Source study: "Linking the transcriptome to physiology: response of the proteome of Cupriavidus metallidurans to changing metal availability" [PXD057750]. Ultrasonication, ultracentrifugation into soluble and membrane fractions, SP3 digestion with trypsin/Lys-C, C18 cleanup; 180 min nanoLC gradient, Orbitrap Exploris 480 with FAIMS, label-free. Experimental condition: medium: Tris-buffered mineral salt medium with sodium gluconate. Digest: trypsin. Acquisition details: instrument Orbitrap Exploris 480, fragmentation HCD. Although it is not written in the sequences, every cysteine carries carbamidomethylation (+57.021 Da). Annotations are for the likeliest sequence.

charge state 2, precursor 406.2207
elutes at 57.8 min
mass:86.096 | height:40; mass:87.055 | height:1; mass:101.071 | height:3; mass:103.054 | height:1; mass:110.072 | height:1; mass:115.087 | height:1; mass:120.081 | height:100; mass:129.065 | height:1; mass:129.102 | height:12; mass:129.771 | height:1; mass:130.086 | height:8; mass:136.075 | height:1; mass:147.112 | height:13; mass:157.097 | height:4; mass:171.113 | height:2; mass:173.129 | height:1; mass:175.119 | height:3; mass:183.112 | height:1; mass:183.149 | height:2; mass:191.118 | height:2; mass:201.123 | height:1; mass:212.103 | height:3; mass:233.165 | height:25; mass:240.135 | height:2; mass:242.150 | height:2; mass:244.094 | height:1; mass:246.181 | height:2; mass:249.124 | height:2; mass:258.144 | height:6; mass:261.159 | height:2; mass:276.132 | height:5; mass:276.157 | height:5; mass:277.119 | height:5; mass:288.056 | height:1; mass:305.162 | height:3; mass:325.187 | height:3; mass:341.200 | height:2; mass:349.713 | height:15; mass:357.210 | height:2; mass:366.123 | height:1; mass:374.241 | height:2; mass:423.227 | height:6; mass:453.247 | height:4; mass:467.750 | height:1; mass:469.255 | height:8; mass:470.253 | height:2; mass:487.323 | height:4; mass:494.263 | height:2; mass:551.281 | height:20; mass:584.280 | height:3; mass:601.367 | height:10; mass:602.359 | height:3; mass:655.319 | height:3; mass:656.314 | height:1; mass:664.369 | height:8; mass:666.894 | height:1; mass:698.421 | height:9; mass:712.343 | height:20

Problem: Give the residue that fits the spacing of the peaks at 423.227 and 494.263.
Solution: It works out to 71.036, which fits alanine (A) (residue mass 71.037).

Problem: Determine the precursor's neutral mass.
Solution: 810.427 Da, which is the difference m/z − 1.00728 multiplied by 2.

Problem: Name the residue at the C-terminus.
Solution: Lysine, symbol K.

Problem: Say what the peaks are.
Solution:
- 86.096: imm L/I
- 101.071: internal GA-CO
- 120.081: imm F
- 129.065: internal GA
- 129.102: y1-H2O
- 130.086: y1-NH3
- 147.112: y1
- 171.113: internal LG
- 233.165: a2
- 242.150: internal LGA
- 249.124: internal FE-CO
- 258.144: y2-H2O
- 261.159: b2
- 276.157: y2
- 277.119: internal FE
- 423.227: y3
- 494.263: y4
- 551.281: y5
- 664.369: y6

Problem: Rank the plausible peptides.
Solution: FLGAFEK
Est. probability: 99%

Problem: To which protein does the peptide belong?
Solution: Dual-specificity RNA pseudouridine synthase RluF (rsuA1, Q1LNG1), residues 603 to 609.

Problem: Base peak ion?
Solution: At m/z 120.081: imm F, corresponding to the immonium ion of phenylalanine.

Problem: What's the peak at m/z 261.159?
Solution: What appears at m/z 261.159 is b2, namely the first 2 residues (FL), charge 1+.